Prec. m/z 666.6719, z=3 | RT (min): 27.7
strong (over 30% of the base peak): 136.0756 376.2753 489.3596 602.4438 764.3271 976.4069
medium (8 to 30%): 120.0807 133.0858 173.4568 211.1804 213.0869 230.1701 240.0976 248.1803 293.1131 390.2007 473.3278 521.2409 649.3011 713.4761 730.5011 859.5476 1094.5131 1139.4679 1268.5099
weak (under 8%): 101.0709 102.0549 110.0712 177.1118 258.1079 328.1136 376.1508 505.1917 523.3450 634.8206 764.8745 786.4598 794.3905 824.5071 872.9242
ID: (+229.16)-C(+57.02)MQDPDYEQLLK(+229.16) (confident)
Elemental formula: C81[13C]8H142N18[15N]2O27S2
Calculated mass: 1997.0004 Da
Precursor mass error: -3.3 ppm
Share of listed intensity explained: 82%
Bond coverage: 10 of 11
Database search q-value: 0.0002
From protein: L-amino-acid oxidase (IL4I1, Q96RQ9)
Protein positions: 36-47
Neutral mass: 1996.994 Da
Order taken from the database: P5-D6
Matched peaks: 101.0709 -> imm Q | 102.0549 -> imm E | 136.0756 -> imm Y | 213.0869 -> DP internal | 230.1701 -> cleaved tag | 240.0976 -> EQ-H2O internal | 258.1079 -> EQ internal | 293.1131 -> YE internal | 328.1136 -> DPD internal | 376.1508 -> PDY internal | 376.2753 -> y1 | 390.2007 -> b1 | 489.3596 -> y2 | 505.1917 -> PDYE internal | 521.2409 -> b2 | 602.4438 -> y3 | 649.3011 -> b3 | 713.4761 -> y4-NH3 | 730.5011 -> y4 | 764.3271 -> b4 | 859.5476 -> y5 | 976.4069 -> b6 | 1139.4679 -> b7 | 1268.5099 -> b8

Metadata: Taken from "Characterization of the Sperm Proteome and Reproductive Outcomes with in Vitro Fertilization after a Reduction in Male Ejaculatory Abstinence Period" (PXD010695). The sample was taken from Homo sapiens. Experimental condition: material: sperm from semen; clinical group: normal. Proteins were digested with trypsin. Acquisition details: instrument Orbitrap Fusion, fragmentation HCD.